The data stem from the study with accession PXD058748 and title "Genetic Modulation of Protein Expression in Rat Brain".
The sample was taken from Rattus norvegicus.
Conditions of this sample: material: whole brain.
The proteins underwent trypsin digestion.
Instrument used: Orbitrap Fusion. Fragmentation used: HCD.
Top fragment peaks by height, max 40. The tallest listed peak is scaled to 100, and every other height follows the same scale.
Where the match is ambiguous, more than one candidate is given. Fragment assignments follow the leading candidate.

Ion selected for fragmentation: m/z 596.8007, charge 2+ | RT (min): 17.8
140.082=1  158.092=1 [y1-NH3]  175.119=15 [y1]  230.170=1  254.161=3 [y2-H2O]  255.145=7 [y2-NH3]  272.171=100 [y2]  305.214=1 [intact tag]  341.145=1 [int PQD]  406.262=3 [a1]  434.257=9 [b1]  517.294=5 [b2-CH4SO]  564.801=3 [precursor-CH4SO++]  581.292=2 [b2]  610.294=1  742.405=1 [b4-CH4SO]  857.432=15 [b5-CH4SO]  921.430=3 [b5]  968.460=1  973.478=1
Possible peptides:
- [+304.2071]-EM[+15.9949]PQDPR [very strong]
Modified residues: a TMTpro tag on the N-terminus and oxidation on M2 | Molecular formula: C43[13C]7H82N12[15N]2O17S | Precursor error: -0.9 ppm | Bonds covered: 4 of 6 | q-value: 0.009 | Protein's organism: Rattus norvegicus | Observed mass: 1191.587 Da